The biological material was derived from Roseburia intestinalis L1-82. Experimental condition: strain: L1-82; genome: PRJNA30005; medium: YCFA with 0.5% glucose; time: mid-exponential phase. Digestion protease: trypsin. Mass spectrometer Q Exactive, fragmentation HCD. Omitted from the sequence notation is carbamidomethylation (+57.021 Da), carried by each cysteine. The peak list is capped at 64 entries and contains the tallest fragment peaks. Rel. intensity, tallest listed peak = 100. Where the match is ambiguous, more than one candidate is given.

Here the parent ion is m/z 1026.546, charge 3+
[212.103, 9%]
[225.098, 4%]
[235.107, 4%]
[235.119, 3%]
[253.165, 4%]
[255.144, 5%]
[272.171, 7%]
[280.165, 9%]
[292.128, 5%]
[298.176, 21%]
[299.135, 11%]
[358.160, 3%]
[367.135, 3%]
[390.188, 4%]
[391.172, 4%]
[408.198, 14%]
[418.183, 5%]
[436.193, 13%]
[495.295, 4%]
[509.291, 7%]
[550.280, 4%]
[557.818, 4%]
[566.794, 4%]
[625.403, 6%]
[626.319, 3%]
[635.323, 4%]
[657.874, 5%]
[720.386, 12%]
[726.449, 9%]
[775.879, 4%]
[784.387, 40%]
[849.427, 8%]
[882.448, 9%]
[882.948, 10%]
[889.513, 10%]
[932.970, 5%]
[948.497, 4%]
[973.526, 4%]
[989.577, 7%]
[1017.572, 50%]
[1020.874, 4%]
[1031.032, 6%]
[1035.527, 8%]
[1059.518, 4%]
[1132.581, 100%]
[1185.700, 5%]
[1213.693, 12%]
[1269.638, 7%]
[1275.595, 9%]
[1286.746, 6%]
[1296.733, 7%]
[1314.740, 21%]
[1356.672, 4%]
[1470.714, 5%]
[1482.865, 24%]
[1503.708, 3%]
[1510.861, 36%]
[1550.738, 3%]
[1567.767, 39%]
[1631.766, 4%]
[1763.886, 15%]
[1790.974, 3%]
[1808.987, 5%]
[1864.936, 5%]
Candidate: IREILTYQPVTPVPNSHPSVEGIFMPR, confident
Chemical formula: C140H221N37O39S
Calculated mass: 3076.6168 Da
Matched intensity: 92%
Cleavages seen: 18 of 26
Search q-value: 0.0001
From protein: Stage 0 sporulation protein A homolog (cheV, C7G6V9)
Location: 33-59
Measured neutral mass: 3076.616 Da
Interpreted peaks:
- 272.171: y2 +PR
- 550.280: y4 +FM
- 720.386: y6 +GI
- 849.427: y7 +E
- 948.497: y8 +V
- 1035.527: y9 +S
- 1132.581: y10 +P
- 566.794: y10²⁺
- 1269.638: y11 +H
- 635.323: y11²⁺
- 1356.672: y12 +S
- 1470.714: y13 +N
- 1567.767: y14 +P
- 784.387: y14²⁺
- 1763.886: y16 +PV
- 882.448: y16²⁺
- 1864.936: y17 +T
- 932.970: y17²⁺
- 1031.032: y19²⁺ +PV
- 625.403: b5
- 726.449: b6 +T
- 889.513: b7 +Y
- 1017.572: b8 +Q
- 509.291: b8²⁺
- 557.818: b9²⁺ +P
- 1213.693: b10 +V
- 1314.740: b11 +T
- 657.874: b11²⁺
- 1510.861: b13 +PV
- 1808.987: b16 +PNS
- 973.526: b17²⁺ +H
- 255.144: y2-NH3
- 626.319: y11-H2O²⁺
- 1550.738: y14-NH3
- 775.879: y14-NH3²⁺
- 253.165: b2-NH3
- 495.295: b4-NH3
- 1296.733: b11-H2O
- 1790.974: b16-H2O
- 989.577: a8
- 1185.700: a10
- 1286.746: a11
- 1482.865: a13
- 1020.874: prec-NH3³⁺
- 212.103: internal PN
- 225.098: internal SH
- 235.119: internal HP
- 280.165: internal PVT-H2O
- 292.128: internal YQ
- 298.176: internal PVT
- 299.135: internal PNS
- 436.193: internal PNSH
- 882.948: y16²⁺ iso1